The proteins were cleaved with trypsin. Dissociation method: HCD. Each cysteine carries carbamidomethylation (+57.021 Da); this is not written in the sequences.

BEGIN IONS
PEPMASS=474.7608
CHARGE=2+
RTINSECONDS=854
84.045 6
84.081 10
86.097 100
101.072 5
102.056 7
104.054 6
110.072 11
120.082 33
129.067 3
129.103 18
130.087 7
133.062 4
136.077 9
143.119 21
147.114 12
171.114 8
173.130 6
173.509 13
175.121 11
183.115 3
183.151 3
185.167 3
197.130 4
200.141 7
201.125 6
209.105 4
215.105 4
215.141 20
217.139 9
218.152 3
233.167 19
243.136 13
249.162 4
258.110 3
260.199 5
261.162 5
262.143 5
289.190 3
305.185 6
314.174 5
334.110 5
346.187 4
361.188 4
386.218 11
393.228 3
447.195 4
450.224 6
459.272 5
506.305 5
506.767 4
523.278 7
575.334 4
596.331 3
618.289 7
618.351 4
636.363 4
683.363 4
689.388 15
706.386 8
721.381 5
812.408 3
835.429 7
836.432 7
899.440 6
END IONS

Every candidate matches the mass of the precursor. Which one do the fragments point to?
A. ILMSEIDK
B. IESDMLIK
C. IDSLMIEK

Pick B, IESDMLIK. Totals of matched b and y ions: 3 for A, 5 for B and 2 for C.

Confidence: fairly high
Identified fragments: imm E-H2O = 84.045; imm K-NH3 = 84.081; imm L/I = 86.097; imm E = 102.056; imm M = 104.054; y1-H2O = 129.103; y1-NH3 = 130.087; y1 = 147.114; a2 = 215.141; b2 = 243.136; y2 = 260.199; internal SDM = 334.110; internal SDML = 447.195; y6 = 706.386; y7 = 835.429; y7 13C = 836.432